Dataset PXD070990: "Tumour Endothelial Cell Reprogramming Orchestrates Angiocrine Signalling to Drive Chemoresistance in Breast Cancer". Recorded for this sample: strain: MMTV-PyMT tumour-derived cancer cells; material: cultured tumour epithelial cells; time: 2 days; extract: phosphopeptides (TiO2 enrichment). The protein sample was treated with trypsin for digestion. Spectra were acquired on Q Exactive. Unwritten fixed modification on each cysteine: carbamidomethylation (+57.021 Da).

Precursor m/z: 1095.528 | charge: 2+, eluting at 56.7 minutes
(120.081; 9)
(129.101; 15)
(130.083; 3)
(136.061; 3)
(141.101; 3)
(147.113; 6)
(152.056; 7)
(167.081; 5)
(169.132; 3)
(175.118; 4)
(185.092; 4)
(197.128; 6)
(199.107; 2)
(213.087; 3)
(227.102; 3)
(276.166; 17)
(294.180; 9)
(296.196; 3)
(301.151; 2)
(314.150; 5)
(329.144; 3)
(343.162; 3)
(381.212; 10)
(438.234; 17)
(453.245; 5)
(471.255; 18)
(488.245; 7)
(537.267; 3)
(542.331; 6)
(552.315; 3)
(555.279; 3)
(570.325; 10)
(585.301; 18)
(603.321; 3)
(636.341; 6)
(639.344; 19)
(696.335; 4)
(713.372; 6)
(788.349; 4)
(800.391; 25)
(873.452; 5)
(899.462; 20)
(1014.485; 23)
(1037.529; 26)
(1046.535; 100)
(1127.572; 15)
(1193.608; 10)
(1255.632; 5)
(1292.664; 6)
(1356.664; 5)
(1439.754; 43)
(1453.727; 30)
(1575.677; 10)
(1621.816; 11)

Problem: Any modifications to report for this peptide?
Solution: Yes. Mods: phosphorylation on S7.

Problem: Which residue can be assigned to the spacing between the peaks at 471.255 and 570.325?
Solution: gap=99.070; residue=valine (V); residue mass=99.068

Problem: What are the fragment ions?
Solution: y1 +K = 147.11, y2 +F = 294.18, y3 +S = 381.21, y4 +G = 438.23, y5 +F = 585.30, y7 +SQ = 800.39, y8 +V = 899.46, y9 +D = 1014.49, y10 +I = 1127.57, y11 +Q = 1255.63, y12 +T = 1356.66, y13 +P = 1453.73, b5 = 471.26, b6 +V = 570.33, y1-H2O = 129.10, y6-NH3 = 696.34, y10-H2O(2+) = 555.28, y15-H3PO4 = 1621.82, b5-H2O = 453.25, b6-H2O = 552.32, b7-H3PO4 = 639.34, b12-H3PO4 = 1193.61, a6 = 542.33, precursor-H3PO4(2+) = 1046.54, internal PT = 199.11, internal GGDV = 329.14, internal LGGD = 343.16, Imm-F = 120.08

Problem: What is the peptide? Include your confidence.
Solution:
1. KLGGDVS(+79.97)PTQIDVSQFGSFK 99%

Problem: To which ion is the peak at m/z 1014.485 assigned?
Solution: m/z 1014.485, ion y9, the last 9 residues (DVSQFGSFK), charge 1+.